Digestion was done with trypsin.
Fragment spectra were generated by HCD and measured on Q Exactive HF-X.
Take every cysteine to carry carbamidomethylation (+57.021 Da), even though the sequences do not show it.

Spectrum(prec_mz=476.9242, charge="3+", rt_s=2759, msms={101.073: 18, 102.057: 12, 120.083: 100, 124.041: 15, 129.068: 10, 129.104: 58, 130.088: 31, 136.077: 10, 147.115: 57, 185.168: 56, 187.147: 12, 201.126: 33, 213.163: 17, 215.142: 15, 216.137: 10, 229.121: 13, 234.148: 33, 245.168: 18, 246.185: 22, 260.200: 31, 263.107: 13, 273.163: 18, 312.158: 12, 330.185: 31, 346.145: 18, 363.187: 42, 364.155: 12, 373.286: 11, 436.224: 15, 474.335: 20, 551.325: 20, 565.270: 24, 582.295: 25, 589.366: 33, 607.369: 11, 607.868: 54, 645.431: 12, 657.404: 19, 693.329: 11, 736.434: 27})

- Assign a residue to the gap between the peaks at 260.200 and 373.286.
  Difference 113.086, in line with leucine or isoleucine (L/I) (residue mass 113.084).

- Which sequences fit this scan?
  KSYGEQFDTLLK
Chance of being right: 99%

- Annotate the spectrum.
  101.073 imm(Q); 102.057 imm(E); 120.083 imm(F); 129.104 y1-H2O+; 130.088 y1-NH3+; 136.077 imm(Y); 147.115 y1+; 187.147 y3++; 216.137 b2+; 260.200 y2+; 346.145 int(FDT-H2O); 364.155 int(FDT); 373.286 y3+; 436.224 b4+; 474.335 y4+; 565.270 b5+; 589.366 y5+; 693.329 b6+; 736.434 y6+

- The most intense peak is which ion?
  m/z 120.083 = imm(F); the immonium ion of phenylalanine.

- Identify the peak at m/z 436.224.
  m/z 436.224 = b4+; the first 4 residues (KSYG), charge 1+.

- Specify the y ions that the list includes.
  y1, y2, y3, y4, y5 and y6.